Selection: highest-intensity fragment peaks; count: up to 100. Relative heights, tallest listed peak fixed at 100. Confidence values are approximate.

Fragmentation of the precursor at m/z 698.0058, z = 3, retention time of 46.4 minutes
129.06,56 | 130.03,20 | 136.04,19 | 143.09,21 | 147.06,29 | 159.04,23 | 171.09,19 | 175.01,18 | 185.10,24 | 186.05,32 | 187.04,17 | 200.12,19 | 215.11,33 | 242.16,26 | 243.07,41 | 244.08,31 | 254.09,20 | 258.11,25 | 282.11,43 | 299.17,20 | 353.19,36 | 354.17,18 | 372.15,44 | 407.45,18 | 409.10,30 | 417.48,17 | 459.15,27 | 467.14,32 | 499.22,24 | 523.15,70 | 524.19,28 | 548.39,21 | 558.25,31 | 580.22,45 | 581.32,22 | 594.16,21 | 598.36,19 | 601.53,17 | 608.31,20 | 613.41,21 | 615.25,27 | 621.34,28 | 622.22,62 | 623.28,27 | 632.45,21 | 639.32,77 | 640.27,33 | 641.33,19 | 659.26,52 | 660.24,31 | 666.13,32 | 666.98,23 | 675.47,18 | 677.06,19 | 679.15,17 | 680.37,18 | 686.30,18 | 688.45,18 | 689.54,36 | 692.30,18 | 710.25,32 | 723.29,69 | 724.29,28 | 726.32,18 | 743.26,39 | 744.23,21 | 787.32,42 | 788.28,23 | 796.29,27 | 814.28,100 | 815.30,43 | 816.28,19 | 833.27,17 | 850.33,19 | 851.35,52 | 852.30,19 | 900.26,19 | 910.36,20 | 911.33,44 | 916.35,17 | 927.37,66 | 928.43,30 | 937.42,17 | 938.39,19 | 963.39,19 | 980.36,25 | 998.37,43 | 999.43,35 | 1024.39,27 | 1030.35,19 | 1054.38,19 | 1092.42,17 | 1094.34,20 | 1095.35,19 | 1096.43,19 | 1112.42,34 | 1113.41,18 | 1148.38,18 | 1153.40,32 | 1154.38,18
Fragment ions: b7 814.28 | y4 523.15 | y6 723.29 | b8 927.37 | y5 622.22 | y7 851.35 | b6++ 372.15 | b9 998.37 | b7 isotope 815.30 | b6 743.26 | b9 isotope 999.43 | b10 1112.42 | b8 isotope 928.43 | y3 409.10 | y4 isotope 524.19 | b11++ 621.34 | y6 isotope 724.29 | b7-H2O 796.29 | y5 isotope 623.28 | b5 615.25 | y8 980.36 | b6 isotope 744.23 | b8-NH3 910.36 | y9 1094.34 | y7 isotope 852.30 | y1 175.01 | b10 isotope 1113.41 | y12++ 675.47 | y7-H2O or b15-H2O++ 833.27
Ranked matches:
1. KDLEEQALANEQTVNSM(ox)R [near certain]
Modified residues: oxidation on M17; Molecular formula: C84H142N26O34S; Precursor mass error: +2.5 ppm; Neutral mass: 2090.996 Da

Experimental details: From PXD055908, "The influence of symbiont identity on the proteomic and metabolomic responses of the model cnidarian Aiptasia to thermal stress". The sample is from Exaiptasia diaphana. Conditions of this sample: material: host tissue fraction (symbionts removed). Protein cleavage by trypsin. The spectra come from Orbitrap Fusion Lumos, and fragmentation was by HCD. Fragment tolerance: 0.5 m/z.